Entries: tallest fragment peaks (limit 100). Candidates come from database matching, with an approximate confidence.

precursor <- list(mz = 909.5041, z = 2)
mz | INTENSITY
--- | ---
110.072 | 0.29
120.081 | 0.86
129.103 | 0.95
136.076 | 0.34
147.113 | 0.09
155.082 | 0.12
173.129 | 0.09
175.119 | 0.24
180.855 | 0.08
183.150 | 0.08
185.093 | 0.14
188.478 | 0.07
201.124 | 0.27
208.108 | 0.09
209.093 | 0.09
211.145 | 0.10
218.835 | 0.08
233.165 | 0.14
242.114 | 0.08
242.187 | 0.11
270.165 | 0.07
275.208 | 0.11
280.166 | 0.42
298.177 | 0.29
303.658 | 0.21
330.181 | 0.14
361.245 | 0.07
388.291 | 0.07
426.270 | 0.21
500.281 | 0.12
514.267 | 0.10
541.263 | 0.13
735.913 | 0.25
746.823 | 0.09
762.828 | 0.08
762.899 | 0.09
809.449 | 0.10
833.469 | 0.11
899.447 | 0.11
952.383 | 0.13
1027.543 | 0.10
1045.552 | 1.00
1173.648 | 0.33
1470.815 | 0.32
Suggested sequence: LSFPSIKPDTDQTLKK (confidence 99%)
Modifications: none | Elemental formula: C82H136N20O26 | Cleavages seen: 8 of 15 | Source protein: Zinc finger protein ubi-d4 (DPF2, Q92785) | Position in protein: 93-108
Interpreted peaks: y1 at 147.11; y2 at 275.21; y3 at 388.29; y7 at 833.47; y9 at 1045.55; y10 at 1173.65; y13 at 1470.82; y13²⁺ at 735.91; y14²⁺ at 809.45; b2 at 201.12; y1-H2O at 129.10; y9-H2O at 1027.54; b3-H2O at 330.18; b5-H2O at 514.27; a2 at 173.13; internal PS at 185.09; internal IK at 242.19; internal PSI-H2O at 280.17; internal PSI at 298.18; internal PSIK at 426.27; immonium F at 120.08

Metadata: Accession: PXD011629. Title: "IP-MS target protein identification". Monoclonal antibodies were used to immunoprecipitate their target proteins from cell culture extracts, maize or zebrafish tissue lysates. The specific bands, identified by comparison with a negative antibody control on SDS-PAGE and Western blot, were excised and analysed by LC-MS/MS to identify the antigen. Sample details: material: SDS-PAGE gel band of immunoprecipitate; treatment: immunoprecipitation with monoclonal antibody; extract: antibody pull-down, in-gel digest. Proteolytic enzyme: trypsin. Tandem mass spectra were obtained by HCD.